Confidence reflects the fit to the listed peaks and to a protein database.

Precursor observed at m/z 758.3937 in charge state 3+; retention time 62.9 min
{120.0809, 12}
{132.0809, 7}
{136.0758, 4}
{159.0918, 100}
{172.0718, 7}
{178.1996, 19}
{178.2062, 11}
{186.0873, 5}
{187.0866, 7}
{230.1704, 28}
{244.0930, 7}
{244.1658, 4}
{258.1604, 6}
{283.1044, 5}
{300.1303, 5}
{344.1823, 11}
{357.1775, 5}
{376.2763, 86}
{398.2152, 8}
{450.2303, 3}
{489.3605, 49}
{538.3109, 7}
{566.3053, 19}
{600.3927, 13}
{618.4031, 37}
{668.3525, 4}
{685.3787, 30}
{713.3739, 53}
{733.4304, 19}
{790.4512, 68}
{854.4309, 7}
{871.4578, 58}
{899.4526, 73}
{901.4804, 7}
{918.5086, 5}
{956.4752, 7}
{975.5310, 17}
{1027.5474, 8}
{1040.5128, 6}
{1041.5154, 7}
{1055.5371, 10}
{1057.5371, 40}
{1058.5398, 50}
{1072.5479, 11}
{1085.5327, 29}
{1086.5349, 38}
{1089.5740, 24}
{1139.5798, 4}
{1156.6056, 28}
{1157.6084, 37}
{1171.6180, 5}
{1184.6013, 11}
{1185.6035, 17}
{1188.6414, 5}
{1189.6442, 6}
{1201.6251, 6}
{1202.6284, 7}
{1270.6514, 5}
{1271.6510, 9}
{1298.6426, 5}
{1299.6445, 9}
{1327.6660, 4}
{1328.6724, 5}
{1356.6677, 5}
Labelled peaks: imm(F) at 120.0809, imm(W) at 159.0918, int. NG at 172.0718, int. GQ at 186.0873, cleaved tag at 230.1704, int. NGQ at 300.1303, y(1) at 376.2763, b(4) at 398.2152, b(8)²⁺ at 450.2303, y(2) at 489.3605, a(6) at 538.3109, b(6) at 566.3053, y(3)-H2O at 600.3927, y(3) at 618.4031, a(7) at 685.3787, b(7) at 713.3739, y(4) at 733.4304, y(5) at 790.4512, y(12)²⁺ at 854.4309, a(8) at 871.4578, b(8) at 899.4526, y(6)-NH3 at 901.4804, y(6) at 918.5086, y(7) at 975.5310, a(9) at 1057.5371, a(9) M+1 at 1058.5398, y(8)-NH3 at 1072.5479, b(9) at 1085.5327, b(9) M+1 at 1086.5349, y(8) at 1089.5740, a(10) at 1156.6056, a(10) M+1 at 1157.6084, y(9)-NH3 at 1171.6180, b(10) at 1184.6013, y(9) at 1188.6414, y(9) M+1 at 1189.6442, a(11) at 1270.6514, b(11) at 1298.6426
Shortlist:
1. RGPSPAFWWVNGQGDEIK[TMT6plex]: 99%
PTMs: a TMT 6/10/11-plex tag on K18; Molecular formula: C102[13C]4H154N27[15N]O28; Taxon: Mus musculus; Measured neutral mass: 2272.159 Da; Order not shown by the fragments: R1-S4, P5-A6

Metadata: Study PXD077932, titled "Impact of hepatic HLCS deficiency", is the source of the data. The sample was prepared from Mus musculus. Experimental condition: run type: fraction series; material: liver; genotype: Hlcs floxed; time: 24 h fasted; tmt mix: eGFP-injected control and iCre-injected Hlcs liver knockout; fraction: 4. The digestion used trypsin. Acquired on Orbitrap Fusion Lumos with HCD.